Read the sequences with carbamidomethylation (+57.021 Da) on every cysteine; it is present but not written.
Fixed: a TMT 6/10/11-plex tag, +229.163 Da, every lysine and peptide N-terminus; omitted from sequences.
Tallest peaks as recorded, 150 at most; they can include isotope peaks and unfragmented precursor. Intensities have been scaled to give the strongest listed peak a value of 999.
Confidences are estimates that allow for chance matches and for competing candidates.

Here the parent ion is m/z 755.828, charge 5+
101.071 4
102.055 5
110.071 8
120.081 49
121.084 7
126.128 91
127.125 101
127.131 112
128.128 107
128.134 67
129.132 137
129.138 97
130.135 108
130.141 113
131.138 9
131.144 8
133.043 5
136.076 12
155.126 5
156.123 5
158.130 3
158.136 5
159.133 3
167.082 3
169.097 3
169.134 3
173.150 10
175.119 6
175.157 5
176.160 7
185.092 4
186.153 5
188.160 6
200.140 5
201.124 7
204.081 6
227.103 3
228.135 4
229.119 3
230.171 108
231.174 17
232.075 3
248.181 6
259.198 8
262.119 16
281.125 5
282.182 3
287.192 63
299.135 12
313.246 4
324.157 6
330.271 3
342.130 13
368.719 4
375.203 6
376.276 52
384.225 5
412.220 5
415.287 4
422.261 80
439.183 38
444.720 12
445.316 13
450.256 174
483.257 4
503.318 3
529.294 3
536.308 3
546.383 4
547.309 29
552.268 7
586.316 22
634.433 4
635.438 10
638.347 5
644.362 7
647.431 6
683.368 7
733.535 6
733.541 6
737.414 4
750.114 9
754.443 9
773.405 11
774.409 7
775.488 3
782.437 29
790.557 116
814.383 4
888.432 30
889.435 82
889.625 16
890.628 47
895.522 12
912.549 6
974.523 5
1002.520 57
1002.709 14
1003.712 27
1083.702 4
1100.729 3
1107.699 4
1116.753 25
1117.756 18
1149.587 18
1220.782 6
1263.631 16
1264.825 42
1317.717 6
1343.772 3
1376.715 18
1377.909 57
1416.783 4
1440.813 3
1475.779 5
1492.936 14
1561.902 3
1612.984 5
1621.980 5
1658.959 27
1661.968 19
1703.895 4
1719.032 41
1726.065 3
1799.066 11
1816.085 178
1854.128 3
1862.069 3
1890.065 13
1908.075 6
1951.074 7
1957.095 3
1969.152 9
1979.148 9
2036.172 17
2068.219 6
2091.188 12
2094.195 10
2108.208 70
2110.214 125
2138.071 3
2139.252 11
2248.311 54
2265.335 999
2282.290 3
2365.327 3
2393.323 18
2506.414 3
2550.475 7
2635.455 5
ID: QGNGPVLVCAPSNIAVDQLTEKIHQTGLK (tentative)
Precursor neutral mass: 3774.104 Da
Peaks accounted for:
  101.071 immonium Q
  102.055 immonium E
  110.071 immonium H
  126.128 reporter
  127.125 reporter
  127.131 reporter
  128.128 reporter
  128.134 reporter
  129.132 reporter
  129.138 reporter
  130.135 reporter
  130.141 reporter
  131.138 reporter
  131.144 reporter
  133.043 immonium C(cam)
  230.171 tag ion
  231.174 tag ion iso1
  376.276 y1
  529.294 b3
  546.383 y3
  586.316 b4
  647.431 y4
  683.368 b5
  754.443 a6
  775.488 y5
  782.437 b6
  895.522 b7
  912.549 y6
  1440.813 y22++
  1612.984 y10
  1726.065 y11
  1854.128 y12
  1969.152 y13
  2068.219 y14
  2139.252 y15
  2550.475 y19

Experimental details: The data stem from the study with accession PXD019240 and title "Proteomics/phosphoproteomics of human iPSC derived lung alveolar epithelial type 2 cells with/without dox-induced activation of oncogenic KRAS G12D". The biological material was derived from Homo sapiens. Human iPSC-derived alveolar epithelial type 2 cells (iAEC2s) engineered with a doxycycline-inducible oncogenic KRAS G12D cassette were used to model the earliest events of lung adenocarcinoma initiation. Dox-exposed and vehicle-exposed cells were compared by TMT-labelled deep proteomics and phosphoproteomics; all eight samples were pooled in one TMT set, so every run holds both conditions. Recorded for this sample: strain: iPSC line with NKX2-1 GFP and SFTPC tdTomato reporters; material: iPSC-derived alveolar epithelial type 2 cells; genotype: doxycycline-inducible KRAS G12D in AAVS1; extract: whole proteome; tmt mix: doxycycline vs vehicle. The protein sample was treated with trypsin for digestion. The instrument was Q Exactive HF-X. Note that fragments of known charge are reported as if singly charged.